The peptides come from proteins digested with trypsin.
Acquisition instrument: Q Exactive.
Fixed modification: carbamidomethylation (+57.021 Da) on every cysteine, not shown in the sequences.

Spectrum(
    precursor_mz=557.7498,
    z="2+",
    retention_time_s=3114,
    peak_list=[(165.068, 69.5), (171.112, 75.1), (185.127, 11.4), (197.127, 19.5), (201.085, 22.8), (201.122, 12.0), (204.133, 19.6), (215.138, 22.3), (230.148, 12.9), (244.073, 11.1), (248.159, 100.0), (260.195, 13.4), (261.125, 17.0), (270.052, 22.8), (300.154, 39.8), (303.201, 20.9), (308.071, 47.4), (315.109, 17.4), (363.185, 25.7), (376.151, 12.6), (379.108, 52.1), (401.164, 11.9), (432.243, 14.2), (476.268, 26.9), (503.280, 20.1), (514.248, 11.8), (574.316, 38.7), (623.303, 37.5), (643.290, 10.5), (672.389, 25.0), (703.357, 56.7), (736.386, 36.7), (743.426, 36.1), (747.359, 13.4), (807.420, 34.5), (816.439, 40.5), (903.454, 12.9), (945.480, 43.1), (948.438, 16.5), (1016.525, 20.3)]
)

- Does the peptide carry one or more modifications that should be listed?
  Yes. What should be reported: oxidation on M1 and oxidation on M5.

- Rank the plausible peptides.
  M(+15.99)CAIM(+15.99)LDTK
P(correct): 99%
Could also be: none close

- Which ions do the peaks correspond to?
  y2-H2O (230.148) | b2-CH4SO (244.073) | y2 (248.159) | b2 (308.071) | b3-CH4SO (315.109) | y3 (363.185) | internal M(+15.99)LD (376.151) | b3 (379.108) | y4 (476.268) | y5 (623.303) | y6-CH4SO (672.389) | y6 (736.386) | y7-CH4SO (743.426) | y7 (807.420) | y8-CH4SO (903.454)

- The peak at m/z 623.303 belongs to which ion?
  For m/z 623.303, the assignment is y5: the last 5 residues (MLDTK), charge 1+.

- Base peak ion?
  You are looking at y2 at m/z 248.159, which corresponds to the last 2 residues (TK), charge 1+.